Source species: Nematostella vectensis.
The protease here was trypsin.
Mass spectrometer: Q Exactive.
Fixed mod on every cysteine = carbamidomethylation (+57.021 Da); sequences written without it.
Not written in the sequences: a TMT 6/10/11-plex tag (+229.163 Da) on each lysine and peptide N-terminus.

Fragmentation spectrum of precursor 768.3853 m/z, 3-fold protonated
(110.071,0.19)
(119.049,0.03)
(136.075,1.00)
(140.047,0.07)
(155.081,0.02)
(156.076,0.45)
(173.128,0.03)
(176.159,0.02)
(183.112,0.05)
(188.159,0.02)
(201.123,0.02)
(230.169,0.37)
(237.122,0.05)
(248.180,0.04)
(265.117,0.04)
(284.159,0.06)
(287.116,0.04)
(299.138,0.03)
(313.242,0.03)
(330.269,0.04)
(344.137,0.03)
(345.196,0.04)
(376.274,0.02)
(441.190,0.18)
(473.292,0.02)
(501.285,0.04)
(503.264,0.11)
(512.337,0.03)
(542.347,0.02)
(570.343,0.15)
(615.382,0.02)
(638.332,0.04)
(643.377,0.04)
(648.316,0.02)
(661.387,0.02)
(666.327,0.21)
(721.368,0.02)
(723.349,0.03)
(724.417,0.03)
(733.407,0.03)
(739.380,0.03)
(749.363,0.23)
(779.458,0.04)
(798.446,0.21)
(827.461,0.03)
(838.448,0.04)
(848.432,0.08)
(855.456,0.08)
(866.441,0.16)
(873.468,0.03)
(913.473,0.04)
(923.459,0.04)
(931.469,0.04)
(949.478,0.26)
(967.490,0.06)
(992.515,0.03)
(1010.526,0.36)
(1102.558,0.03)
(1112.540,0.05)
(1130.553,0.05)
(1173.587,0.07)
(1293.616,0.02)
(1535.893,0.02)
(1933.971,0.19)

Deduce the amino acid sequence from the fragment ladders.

The precursor sits at m/z 768.3853 with charge 3+, so the neutral mass is 2302.134 Da.

Reading from the C-terminal end, the y series starts at water plus a proton (19.018):
y1 156.076: +137.058 = H
y2 287.116: +131.040 = M
y3 344.137: +57.021 = G
y4 441.190: +97.053 = P
y5 798.446: +357.256 = K(+229.16)
y6 913.473: +115.027 = D
y7 1010.526: +97.053 = P
y8 1173.587: +163.061 = Y
Remainder from the last y ion to MH+: 1129.55 = unidentified residues

b ladder from the N-terminus, baseline proton = 1.007:
b1 345.196: +344.189 = D with the terminal +229.16
b3 503.264: +158.068 = maybe A + S, or G + T; order not shown
b4 666.327: +163.063 = Y
b6 866.441: +200.114 = maybe L/I + S, or T + V; order not shown
b7 967.490: +101.049 = T
b8 1130.553: +163.063 = Y
b9 1293.616: +163.063 = Y

Together the steps give D{158.068}Y{200.114}TYYPDKPGMH, with each open stretch written as its mass.

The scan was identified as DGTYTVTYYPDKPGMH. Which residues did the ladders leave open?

GT accounts for the 158.068 gap (calc. 158.069).
TV accounts for the 200.114 gap (calc. 200.116).
Calculated mass 2302.135 Da; observed 2302.134 Da.

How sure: firm, 99%
Explained peaks:
- 110.07: imm H
- 136.08: imm Y
- 155.08: int. PG
- 156.08: y1
- 173.13: int. TV-28
- 183.11: int. TV-18
- 201.12: int. TV
- 230.17: tag ion
- 237.12: int. TY-28
- 265.12: int. TY
- 287.12: y2
- 344.14: y3
- 345.20: b1
- 441.19: y4
- 473.29: int. DK
- 503.26: b3
- 512.34: int. KPG
- 570.34: int. PDK
- 638.33: a4
- 643.38: int. KPGM
- 648.32: b4-18
- 666.33: b4
- 724.42: int. PDKPG
- 733.41: int. YPDK
- 749.36: b5-18
- 798.45: y5
- 838.45: a6
- 848.43: b6-18
- 855.46: int. PDKPGM
- 866.44: b6
- 913.47: y6
- 923.46: b12-17^2
- 949.48: b7-18
- 967.49: b7
- 992.52: y7-18
- 1010.53: y7
- 1102.56: a8
- 1112.54: b8-18
- 1130.55: b8
- 1173.59: y8
- 1293.62: b9